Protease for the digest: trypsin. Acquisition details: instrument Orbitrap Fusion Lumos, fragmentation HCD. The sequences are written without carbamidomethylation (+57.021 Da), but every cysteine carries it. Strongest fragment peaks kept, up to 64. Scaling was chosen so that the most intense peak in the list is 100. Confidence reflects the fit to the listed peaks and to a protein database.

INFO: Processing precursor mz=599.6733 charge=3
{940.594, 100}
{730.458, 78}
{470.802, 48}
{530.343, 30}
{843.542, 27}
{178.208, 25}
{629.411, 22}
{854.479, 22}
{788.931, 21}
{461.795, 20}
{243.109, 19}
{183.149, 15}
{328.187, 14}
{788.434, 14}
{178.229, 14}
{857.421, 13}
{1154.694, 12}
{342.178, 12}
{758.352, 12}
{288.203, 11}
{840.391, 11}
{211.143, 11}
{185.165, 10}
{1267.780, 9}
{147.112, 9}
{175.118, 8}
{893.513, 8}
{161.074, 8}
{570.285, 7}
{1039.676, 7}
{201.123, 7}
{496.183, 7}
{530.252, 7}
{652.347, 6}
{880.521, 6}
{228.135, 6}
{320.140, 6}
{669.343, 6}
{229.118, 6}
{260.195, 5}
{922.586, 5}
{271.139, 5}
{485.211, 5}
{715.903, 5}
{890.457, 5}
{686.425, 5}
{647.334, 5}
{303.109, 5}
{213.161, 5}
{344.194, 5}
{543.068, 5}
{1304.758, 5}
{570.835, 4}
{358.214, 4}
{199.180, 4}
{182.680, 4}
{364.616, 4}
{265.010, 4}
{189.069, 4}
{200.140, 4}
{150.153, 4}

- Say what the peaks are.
  175.118 -> y1 +R | 288.203 -> y2 +I | 530.343 -> y3 +K(gg) | 629.411 -> y4 +V | 730.458 -> y5 +T | 843.542 -> y6 +L | 940.594 -> y7 +P | 470.802 -> y7^2+ | 1154.694 -> y9 +DV | 1267.780 -> y10 +L | 189.069 -> b2 +GM | 303.109 -> b3 +N | 758.352 -> b7 | 857.421 -> b8 +V | 922.586 -> y7-H2O | 461.795 -> y7-H2O^2+ | 840.391 -> b8-NH3 | 161.074 -> a2 | 183.149 -> internal-PL-CO | 185.165 -> internal-VL-CO | 200.140 -> internal-QV-CO | 201.123 -> internal-TV | 211.143 -> internal-PL | 213.161 -> internal-VL | 228.135 -> internal-QV | 229.118 -> internal-LD | 243.109 -> internal-NQ | 328.187 -> internal-VLD | 342.178 -> internal-NQV

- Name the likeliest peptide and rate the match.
  GMNQVLDVPLTVK(gg)IR, probability 99%